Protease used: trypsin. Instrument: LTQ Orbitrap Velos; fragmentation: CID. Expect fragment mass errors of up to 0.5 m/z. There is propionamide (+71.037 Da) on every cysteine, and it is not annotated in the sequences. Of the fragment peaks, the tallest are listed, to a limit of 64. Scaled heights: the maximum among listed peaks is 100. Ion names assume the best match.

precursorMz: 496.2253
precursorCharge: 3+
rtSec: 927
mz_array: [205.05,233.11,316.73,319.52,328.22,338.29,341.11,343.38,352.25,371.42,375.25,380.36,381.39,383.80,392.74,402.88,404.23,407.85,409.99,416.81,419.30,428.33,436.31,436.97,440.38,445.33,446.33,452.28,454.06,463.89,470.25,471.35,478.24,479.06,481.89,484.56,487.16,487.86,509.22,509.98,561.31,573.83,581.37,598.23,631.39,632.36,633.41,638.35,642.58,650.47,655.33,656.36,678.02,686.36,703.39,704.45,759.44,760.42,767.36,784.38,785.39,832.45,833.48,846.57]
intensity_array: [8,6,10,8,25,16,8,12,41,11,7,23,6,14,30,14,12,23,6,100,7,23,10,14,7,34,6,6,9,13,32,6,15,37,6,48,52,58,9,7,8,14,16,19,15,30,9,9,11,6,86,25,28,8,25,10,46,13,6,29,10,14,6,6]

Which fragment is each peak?
m/z 341.11: y3
m/z 470.25: y4
m/z 598.23: y5
m/z 655.33: y6
m/z 328.22: y6++
m/z 784.38: y7
m/z 392.74: y7++
m/z 428.33: y8++
m/z 463.89: y9++
m/z 561.31: b4
m/z 632.36: b5
m/z 316.73: b5++
m/z 703.39: b6
m/z 352.25: b6++
m/z 832.45: b7
m/z 416.81: b7++
m/z 445.33: b8++
m/z 509.22: b9++
m/z 573.83: b10++
m/z 642.58: b11++
m/z 678.02: b12++
m/z 767.36: y7-NH3
m/z 419.30: y8-H2O++
m/z 343.38: b6-H2O++
m/z 407.85: b7-H2O++
m/z 436.31: b8-H2O++
m/z 404.23: a3
m/z 471.35: y4 iso1
m/z 633.41: b5 iso1
m/z 656.36: y6 iso1
m/z 704.45: b6 iso1
m/z 785.39: y7 iso1
m/z 833.48: b7 iso1

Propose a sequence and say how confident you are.
QRFEAAEGQEHAN, 99%